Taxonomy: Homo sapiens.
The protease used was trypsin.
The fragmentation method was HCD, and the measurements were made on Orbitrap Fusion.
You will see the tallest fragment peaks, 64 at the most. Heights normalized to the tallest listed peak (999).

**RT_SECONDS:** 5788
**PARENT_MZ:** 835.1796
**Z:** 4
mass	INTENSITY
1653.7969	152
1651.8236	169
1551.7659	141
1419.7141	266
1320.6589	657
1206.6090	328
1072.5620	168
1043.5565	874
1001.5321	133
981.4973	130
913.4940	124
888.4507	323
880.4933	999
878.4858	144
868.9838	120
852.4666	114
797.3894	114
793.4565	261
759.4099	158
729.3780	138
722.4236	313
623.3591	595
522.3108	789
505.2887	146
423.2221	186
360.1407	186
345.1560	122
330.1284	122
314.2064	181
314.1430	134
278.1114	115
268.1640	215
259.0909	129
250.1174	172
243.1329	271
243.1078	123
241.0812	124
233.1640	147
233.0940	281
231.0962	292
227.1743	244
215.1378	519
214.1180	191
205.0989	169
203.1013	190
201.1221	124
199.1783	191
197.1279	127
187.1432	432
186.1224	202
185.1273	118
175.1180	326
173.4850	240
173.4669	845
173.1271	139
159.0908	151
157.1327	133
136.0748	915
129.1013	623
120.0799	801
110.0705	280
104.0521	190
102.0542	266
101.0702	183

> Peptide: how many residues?
Peptide length = 30 residues.

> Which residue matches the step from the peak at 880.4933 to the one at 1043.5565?
The residue matching the gap of 163.0632 is tyrosine (Y), residue mass 163.0633.

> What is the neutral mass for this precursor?
3336.689 Da; that is (m/z − 1.00728) times 4.

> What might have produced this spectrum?
GKNQAFLELATEEAAITMVNYYSAVTPHLR [almost certain]

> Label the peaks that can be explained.
mz,ion
101.0702,imm. Q
102.0542,imm. E
104.0521,imm. M
110.0705,imm. H
120.0799,imm. F
136.0748,imm. Y
157.1327,internal LA-CO
173.1271,internal VT-CO
175.1180,y1
185.1273,internal LA
186.1224,b2
187.1432,internal IT-CO
197.1279,internal IT-H2O
201.1221,internal VT
203.1013,internal TE-CO
205.0989,internal TM-CO
214.1180,internal VN
215.1378,internal IT
231.0962,internal TE
233.0940,internal TM
241.0812,internal EE-H2O
243.1078,internal NQ
243.1329,internal LE
250.1174,internal NY-CO
259.0909,internal EE
278.1114,internal NY
314.1430,internal NQA
330.1284,internal EEA
345.1560,internal MVN
505.2887,y4-NH3
522.3108,y4
623.3591,y5
722.4236,y6
759.4099,b7
793.4565,y7
880.4933,y8
888.4507,b8
1001.5321,b9
1043.5565,y9
1072.5620,b10
1206.6090,y10
1320.6589,y11
1419.7141,y12
1651.8236,y14